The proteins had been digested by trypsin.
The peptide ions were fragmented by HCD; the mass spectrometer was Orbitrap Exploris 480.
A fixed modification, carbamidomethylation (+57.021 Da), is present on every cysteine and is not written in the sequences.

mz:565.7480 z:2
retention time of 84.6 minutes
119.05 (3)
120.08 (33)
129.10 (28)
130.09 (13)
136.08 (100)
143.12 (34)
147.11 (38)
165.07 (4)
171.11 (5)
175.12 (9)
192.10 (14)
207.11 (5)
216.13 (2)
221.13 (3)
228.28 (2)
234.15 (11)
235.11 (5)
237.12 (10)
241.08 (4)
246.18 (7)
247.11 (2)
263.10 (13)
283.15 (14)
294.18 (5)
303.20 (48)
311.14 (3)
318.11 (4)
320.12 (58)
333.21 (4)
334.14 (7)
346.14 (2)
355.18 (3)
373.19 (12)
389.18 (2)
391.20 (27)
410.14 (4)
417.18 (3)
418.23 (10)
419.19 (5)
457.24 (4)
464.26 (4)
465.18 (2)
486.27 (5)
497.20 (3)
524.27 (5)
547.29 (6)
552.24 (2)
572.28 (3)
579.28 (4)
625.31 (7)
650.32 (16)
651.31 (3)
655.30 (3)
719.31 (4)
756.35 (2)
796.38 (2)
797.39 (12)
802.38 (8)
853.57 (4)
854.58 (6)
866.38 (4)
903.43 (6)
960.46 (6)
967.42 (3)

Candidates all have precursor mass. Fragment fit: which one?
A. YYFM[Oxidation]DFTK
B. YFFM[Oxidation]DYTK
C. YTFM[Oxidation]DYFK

C, which is YTFM[Oxidation]DYFK.

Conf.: high
Annotated peaks: 136.08 = Imm-Y, 147.11 = y1, 120.08 = Imm-F, 129.10 = y1-H2O, 130.09 = y1-NH3, 237.12 = a2, 802.38 = y6-CH4SO, 903.43 = y7-CH4SO, 294.18 = y2, 866.38 = y6, 410.14 = int(FM[Oxidation]D), 457.24 = y3, 719.31 = y5, 967.42 = y7, 572.28 = y4, 247.11 = b2-H2O